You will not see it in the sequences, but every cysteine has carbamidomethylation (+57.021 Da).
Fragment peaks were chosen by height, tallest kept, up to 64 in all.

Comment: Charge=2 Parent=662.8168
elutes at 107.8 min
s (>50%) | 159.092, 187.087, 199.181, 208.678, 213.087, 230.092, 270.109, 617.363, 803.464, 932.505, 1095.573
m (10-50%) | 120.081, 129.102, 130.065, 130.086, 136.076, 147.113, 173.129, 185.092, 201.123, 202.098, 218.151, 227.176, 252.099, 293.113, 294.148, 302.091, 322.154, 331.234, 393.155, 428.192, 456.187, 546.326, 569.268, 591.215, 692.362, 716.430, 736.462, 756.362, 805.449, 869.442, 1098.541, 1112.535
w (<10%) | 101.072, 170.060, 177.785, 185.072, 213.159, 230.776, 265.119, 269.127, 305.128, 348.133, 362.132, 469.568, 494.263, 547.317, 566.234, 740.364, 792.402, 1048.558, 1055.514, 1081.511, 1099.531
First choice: DPGWIFDTVM[Oxidation]K
Estimated probability: 0.99
PTMs: oxidation on M10
Formula: C61H89N13O18S
Calculated mass: 1323.6169 Da
Error: +1.6 ppm
Observed mass: 1323.619 Da
Order not shown by the fragments: D1-P2, F6-D7, T8-V9
Assignments: y1 = 147.113, y2 = 294.148, y4 = 494.263, y6 = 756.362, y7 = 869.442, y8 = 1055.514, y9 = 1112.535, b2 = 213.087, b3 = 270.109, b4 = 456.187, b5 = 569.268, y1-H2O = 129.102, y1-NH3 = 130.086, y6-CH4SO = 692.362, y7-CH4SO = 805.449, b3-H2O = 252.099, a2 = 185.092, a4 = 428.192, immonium F = 120.081, immonium W = 159.092

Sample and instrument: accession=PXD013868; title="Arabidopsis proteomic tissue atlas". This sample is of Arabidopsis thaliana origin. Sample details: strain: Columbia-0; genotype: wild type. Digestion: trypsin. Peptides were fragmented with HCD and the spectra were recorded on Q Exactive HF.